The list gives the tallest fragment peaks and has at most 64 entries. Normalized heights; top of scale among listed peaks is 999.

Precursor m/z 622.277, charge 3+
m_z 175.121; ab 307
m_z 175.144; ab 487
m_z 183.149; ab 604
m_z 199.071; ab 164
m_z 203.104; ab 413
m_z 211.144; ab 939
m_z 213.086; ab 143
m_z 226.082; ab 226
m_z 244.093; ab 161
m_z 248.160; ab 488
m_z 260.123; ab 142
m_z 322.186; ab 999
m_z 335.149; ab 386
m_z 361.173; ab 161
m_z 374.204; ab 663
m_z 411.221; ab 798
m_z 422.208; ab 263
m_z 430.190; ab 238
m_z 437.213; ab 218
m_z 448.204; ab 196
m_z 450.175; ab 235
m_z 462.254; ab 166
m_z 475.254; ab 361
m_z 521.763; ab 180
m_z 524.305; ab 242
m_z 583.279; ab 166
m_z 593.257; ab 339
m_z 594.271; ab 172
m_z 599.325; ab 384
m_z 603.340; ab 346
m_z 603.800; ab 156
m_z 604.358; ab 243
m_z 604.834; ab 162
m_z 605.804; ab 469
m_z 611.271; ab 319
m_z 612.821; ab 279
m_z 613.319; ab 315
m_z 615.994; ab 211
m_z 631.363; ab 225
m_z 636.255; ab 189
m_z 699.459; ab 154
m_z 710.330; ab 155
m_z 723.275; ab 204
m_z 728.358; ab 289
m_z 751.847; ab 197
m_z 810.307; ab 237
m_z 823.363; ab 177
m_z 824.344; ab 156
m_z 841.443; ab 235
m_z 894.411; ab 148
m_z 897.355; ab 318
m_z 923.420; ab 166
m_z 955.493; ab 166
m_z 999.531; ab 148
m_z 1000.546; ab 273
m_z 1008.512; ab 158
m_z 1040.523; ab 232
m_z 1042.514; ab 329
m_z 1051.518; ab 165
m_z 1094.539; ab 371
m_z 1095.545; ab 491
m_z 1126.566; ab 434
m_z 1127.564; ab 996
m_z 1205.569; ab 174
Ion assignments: 462.254 -> y4, 599.325 -> y5, 728.358 -> y6, 841.443 -> y7, 955.493 -> y8, 1042.514 -> y9, 521.763 -> y9 2+, 1205.569 -> y10, 244.093 -> b2, 751.847 -> y13-H2O 2+, 226.082 -> b2-H2O
Top hit: ENTEGEYSNLEHESVK, 0.90
Modified residues: none | Elemental formula: C77H117N21O33 | Calculated monoisotopic mass: 1863.8123 Da | Matched intensity: 13% | Protein: Isocitrate dehydrogenase [NAD] subunit gamma, mitochondrial-like (LOC101674496, A0A8U0NTF0) | Measured neutral mass: 1863.809 Da | Stretches of unproven order: E1-N2, T3-E6, E13-K16

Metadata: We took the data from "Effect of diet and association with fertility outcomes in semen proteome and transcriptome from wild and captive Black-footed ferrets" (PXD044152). The material is from Mustela nigripes. Sample details: material: semen (pooled by diet group); method: C18 nanoLC 60 min, Orbitrap Exploris 480, data-dependent acquisition. Digested with trypsin.